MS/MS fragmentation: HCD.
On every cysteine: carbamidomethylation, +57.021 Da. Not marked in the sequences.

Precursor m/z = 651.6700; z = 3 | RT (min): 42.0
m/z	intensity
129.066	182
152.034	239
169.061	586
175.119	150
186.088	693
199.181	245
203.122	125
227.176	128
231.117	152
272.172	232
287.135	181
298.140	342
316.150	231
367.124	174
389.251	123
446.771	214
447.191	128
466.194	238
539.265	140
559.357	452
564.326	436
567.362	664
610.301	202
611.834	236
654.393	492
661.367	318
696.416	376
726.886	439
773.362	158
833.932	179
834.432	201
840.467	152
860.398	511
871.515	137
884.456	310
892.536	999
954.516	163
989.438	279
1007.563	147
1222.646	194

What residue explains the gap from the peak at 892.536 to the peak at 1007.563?
They sit 115.027 apart, and that matches aspartate (D) (residue mass 115.027).

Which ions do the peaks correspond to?
169.06 is b2-NH3 | 175.12 is y1 | 186.09 is b2 | 199.18 is LL-CO internal | 203.12 is VM-CO internal | 227.18 is LL internal | 231.12 is VM internal | 287.14 is b3 | 298.14 is TDV-H2O internal | 316.15 is TDV internal | 389.25 is y3 | 446.77 is y8++ | 447.19 is TDVM internal | 559.36 is y5 | 611.83 is y11++ | 661.37 is y12++ | 696.42 is y6 | 726.89 is y13++ | 833.93 is y15++ | 834.43 is y15++ iso1 | 884.46 is y16++ | 892.54 is y8 | 1007.56 is y9 | 1222.65 is y11

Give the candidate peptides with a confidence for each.
GQTDVMVNTDPVHGLLTR, good
Another precursor seems to contribute: ARPPAAPPLQNWSPVVPR, 3+, precursor 651.70. Ions: 272.17 is y2 | 564.33 is b6 | 567.36 is y5 | 654.39 is y6 | 871.52 is b9 | 954.52 is y8